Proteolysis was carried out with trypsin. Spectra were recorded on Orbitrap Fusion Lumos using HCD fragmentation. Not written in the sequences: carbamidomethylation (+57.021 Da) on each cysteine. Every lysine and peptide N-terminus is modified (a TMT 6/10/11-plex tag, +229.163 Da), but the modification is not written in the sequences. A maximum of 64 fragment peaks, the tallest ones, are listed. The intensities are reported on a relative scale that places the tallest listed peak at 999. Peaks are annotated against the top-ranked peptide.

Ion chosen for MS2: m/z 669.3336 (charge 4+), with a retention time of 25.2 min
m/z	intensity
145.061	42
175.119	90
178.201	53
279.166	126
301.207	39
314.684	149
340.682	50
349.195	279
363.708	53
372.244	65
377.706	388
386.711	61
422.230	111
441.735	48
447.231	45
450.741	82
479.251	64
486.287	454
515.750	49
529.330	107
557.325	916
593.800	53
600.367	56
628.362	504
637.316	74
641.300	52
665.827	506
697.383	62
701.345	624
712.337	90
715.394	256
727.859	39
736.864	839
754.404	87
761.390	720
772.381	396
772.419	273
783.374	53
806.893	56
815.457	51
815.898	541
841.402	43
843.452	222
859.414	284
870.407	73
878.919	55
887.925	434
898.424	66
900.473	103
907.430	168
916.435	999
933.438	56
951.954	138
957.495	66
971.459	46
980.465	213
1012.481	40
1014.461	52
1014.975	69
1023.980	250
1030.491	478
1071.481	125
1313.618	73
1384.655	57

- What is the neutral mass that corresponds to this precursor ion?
  It is 2673.305 Da, since (m/z − 1.00728) × 4 gives that value.

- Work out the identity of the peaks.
  175.119: y1 +R | 447.231: y5 | 761.390: y9 | 933.438: y11 +GD | 1030.491: y12 +P | 515.750: y12++ | 593.800: y13++ +R | 637.316: y14++ +S | 665.827: y15++ +G | 701.345: y16++ +A | 736.864: y17++ +A | 772.381: y18++ +A | 815.898: y19++ +S | 859.414: y20++ +S | 887.925: y21++ +G | 916.435: y22++ +G | 951.954: y23++ +A | 980.465: y24++ +G | 1023.980: y25++ +S | 301.207: b1 +A | 372.244: b2 +A | 486.287: b3 +N | 557.325: b4 +A | 628.362: b5 +A | 715.394: b6 +S | 772.419: b7 +G | 843.452: b8 +A | 900.473: b9 +G | 957.495: b10 +G | 1012.481: y12-H2O | 1313.618: y15-NH3 | 727.859: y17-H2O++ | 806.893: y19-H2O++ | 878.919: y21-H2O++ | 907.430: y22-H2O++ | 971.459: y24-H2O++ | 1014.975: y25-H2O++ | 697.383: b6-H2O | 754.404: b7-H2O | 1384.655: b16-NH3 | 529.330: a4 | 600.367: a5 | 815.457: a8 | 145.061: int. SG

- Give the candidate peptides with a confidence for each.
  1. AANAASGAGGSSAAAGSRPGDGGSLGSGAR [0.99]

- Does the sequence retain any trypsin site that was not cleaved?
  Missed cleavages: none.

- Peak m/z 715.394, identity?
  At m/z 715.394: b6, corresponding to the first 6 residues (AANAAS), charge 1+.

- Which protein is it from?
  Protein CDV3 (Cdv3, Q4VAA2), residues 28 to 57.